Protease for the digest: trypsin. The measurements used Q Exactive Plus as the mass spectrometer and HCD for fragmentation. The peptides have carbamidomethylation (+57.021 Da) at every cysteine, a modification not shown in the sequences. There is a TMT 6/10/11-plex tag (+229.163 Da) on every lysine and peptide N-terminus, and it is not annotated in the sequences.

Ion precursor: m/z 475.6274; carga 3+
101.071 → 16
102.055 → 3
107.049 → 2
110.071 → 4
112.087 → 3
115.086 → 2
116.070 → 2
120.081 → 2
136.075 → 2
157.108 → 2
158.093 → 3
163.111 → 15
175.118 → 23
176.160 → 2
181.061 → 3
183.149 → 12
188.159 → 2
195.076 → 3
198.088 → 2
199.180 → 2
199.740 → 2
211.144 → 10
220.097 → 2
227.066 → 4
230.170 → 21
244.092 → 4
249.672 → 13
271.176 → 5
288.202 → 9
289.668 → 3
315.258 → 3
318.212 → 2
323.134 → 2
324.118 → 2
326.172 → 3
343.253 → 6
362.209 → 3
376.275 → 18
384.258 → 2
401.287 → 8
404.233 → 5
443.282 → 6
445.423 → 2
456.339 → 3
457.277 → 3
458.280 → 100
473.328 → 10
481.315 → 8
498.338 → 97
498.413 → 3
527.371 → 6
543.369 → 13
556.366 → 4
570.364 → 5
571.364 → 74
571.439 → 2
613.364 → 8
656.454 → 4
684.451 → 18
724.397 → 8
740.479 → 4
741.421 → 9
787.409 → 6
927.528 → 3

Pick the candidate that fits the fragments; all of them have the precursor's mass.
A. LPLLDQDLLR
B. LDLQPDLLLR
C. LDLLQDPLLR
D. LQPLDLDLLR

Final answer: C, LDLLQDPLLR. Matched b and y fragment ions: 4 for A, 6 for B, 12 for C and 4 for D.

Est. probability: 0.99
Fragment matches: 101.071 is imm(Q) | 112.087 is imm(R-NH3) | 157.108 is y1-H2O | 158.093 is y1-NH3 | 175.118 is y1 | 183.149 is int. PL-CO | 211.144 is int. PL | 230.170 is cleaved tag | 244.092 is int. QD | 249.672 is y4++ | 271.176 is y2-NH3 | 288.202 is y2 | 315.258 is a1 | 326.172 is int. DPL | 343.253 is b1 | 362.209 is y6-H2O++ | 384.258 is y3-NH3 | 401.287 is y3 | 458.280 is b2 | 481.315 is y4-NH3 | 498.338 is y4 | 543.369 is a3 | 571.364 is b3 | 613.364 is y5 | 656.454 is a4 | 684.451 is b4 | 724.397 is y6-NH3 | 741.421 is y6 | 927.528 is b6